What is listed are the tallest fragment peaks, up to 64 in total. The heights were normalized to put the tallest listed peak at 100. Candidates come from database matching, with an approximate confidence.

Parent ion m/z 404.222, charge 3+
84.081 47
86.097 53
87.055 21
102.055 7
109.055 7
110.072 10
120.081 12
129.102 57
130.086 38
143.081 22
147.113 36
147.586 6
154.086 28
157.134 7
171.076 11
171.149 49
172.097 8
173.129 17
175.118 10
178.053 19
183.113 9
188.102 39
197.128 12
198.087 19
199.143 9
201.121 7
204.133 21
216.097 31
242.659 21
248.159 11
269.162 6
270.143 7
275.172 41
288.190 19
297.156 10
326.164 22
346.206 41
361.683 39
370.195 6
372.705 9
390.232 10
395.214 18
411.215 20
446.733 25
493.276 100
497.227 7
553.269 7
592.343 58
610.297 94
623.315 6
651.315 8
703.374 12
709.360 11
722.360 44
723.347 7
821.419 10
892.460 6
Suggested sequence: HRIEDAVAATK
Assignment confidence: confident, 99%
Modifications: none; Calculated monoisotopic mass: 1209.6466 Da; Backbone bonds with an ion: 8 of 10; Source protein: Chaperonin GroEL (groEL, A0A9R0U687); Order taken from the database: H1-R2, E4-D5
Peak annotations:
m/z 147.113: y1+
m/z 248.159: y2+
m/z 390.232: y4+
m/z 147.586: b2++
m/z 204.133: b3++
m/z 651.315: b5+
m/z 326.164: b5++
m/z 722.360: b6+
m/z 361.683: b6++
m/z 821.419: b7+
m/z 411.215: b7++
m/z 892.460: b8+
m/z 446.733: b8++
m/z 129.102: y1-H2O+
m/z 130.086: y1-NH3+
m/z 84.081: K-NH3 immonium
m/z 86.097: L/I immonium
m/z 102.055: E immonium
m/z 110.072: H immonium
Probably mixed in: NTVFAAGK/2 at m/z 404.22, with b2+ 216.097, y3+ 275.172, y4+ 346.206, y5+ 493.276, y6+ 592.343

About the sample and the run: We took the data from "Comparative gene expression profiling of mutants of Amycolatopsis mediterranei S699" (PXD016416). The sample is from Amycolatopsis mediterranei S699. Digested with trypsin. The peptides were measured on Q Exactive.